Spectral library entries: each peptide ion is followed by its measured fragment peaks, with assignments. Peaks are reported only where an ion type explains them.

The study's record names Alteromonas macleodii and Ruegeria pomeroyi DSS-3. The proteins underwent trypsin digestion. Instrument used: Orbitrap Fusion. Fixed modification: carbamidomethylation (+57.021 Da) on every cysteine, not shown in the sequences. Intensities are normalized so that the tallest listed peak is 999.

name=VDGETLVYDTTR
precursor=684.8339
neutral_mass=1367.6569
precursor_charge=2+
MZ | Relative | assignment
1269.5972 | 392 | y11
1251.5798 | 63 | y11-H2O
1154.5668 | 390 | y10
1136.5521 | 34 | y10-H2O
1097.5438 | 69 | y9
968.5022 | 844 | y8
951.4816 | 31 | y8-NH3
950.4930 | 53 | y8-H2O
867.4563 | 582 | y7
754.3717 | 999 | y6
655.3028 | 965 | y5
615.2974 | 67 | b6
597.2872 | 96 | b6-H2O
492.2409 | 238 | y4
484.2022 | 82 | b5-H2O
475.2145 | 57 | y4-NH3
403.1456 | 110 | int(DGET)
401.1620 | 112 | b4
377.2139 | 590 | y3
373.1712 | 95 | a4
302.0975 | 231 | int(DGE)
288.1189 | 156 | int(GET)
284.0870 | 61 | int(DGE-H2O)
276.1662 | 69 | y2
272.1236 | 281 | b3
270.1075 | 103 | int(GET-H2O)
231.0972 | 63 | int(ET)
215.1377 | 145 | int(TL)
215.1023 | 373 | b2
213.0866 | 76 | int(ET-H2O)
187.1432 | 113 | int(TL-CO)
187.1075 | 259 | a2
187.0708 | 255 | int(GE)
175.1187 | 324 | y1
173.0552 | 70 | int(DG)
159.0760 | 87 | int(GE-CO)
158.0917 | 65 | y1-NH3
$$$$
Estimated confidence: secure

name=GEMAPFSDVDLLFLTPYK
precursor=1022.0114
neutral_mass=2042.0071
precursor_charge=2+
MZ | Relative | assignment
1654.8738 | 845 | y14
1557.8260 | 130 | y13
1410.7550 | 599 | y12
1323.7089 | 327 | y11
1109.6185 | 314 | y9
827.9328 | 257 | y14^2
768.4218 | 433 | y6
661.2816 | 308 | int(PFSDVD)
621.3622 | 90 | y5
508.2771 | 520 | y4
447.1883 | 525 | int(PFSD)
429.1767 | 122 | int(EMAP)
407.2281 | 794 | y3
389.1472 | 118 | b4
361.1525 | 100 | a4
332.1576 | 91 | int(PFS)
318.1108 | 999 | b3
310.1752 | 95 | y2
245.1272 | 305 | int(PF)
217.1326 | 491 | int(PF-CO)
187.0712 | 748 | b2
169.0969 | 88 | int(AP)
159.0762 | 101 | a2
$$$$
Estimated confidence: secure